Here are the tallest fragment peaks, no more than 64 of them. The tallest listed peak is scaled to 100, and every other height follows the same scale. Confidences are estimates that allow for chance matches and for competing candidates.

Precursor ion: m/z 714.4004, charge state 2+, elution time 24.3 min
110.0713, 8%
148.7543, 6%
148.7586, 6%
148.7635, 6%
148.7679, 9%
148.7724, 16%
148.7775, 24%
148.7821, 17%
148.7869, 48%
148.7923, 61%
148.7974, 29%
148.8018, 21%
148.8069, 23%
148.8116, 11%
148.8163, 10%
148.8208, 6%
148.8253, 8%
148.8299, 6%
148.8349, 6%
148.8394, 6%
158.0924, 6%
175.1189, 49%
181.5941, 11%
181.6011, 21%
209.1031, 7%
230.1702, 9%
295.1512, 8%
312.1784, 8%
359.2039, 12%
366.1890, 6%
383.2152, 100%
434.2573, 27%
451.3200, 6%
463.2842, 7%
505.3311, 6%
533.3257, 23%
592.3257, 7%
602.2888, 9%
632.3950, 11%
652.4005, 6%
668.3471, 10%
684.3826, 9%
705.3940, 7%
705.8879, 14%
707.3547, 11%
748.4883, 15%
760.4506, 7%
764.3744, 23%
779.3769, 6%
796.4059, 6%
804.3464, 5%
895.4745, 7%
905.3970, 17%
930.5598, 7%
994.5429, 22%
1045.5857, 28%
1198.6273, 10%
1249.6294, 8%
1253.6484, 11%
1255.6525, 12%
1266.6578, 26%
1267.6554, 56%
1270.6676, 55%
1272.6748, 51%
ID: [+304.2071]-EVVQGIDAHR [secure]
Mods: a TMTpro tag on the N-terminus; Formula: C55[13C]7H103N17[15N]2O19; Explained intensity: 34%; Cleavages seen: 8 of 9; Protein match: FGGY carbohydrate kinase domain-containing protein (Fggy, A2AJL3); Taxon: Mus musculus; Residues the ladder does not order: G5-I6
Labelled peaks:
- 110.0713: immonium H
- 158.0924: y_1-NH3
- 175.1189: y_1
- 295.1512: y_2-NH3
- 312.1784: y_2
- 366.1890: y_3-NH3
- 383.2152: y_3
- 434.2573: b_1
- 505.3311: a_2
- 533.3257: b_2
- 632.3950: b_3
- 668.3471: y_6
- 705.3940: precursor-H2O++
- 705.8879: precursor-NH3++
- 760.4506: b_4
- 779.3769: y_7-NH3
- 796.4059: y_7
- 895.4745: y_8
- 930.5598: b_6
- 994.5429: y_9
- 1045.5857: b_7

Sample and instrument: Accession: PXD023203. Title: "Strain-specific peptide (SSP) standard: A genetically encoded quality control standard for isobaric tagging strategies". This sample is of Mus musculus origin. Proteolysis was carried out with trypsin. The peptide ions were fragmented by HCD; the mass spectrometer was Orbitrap Eclipse.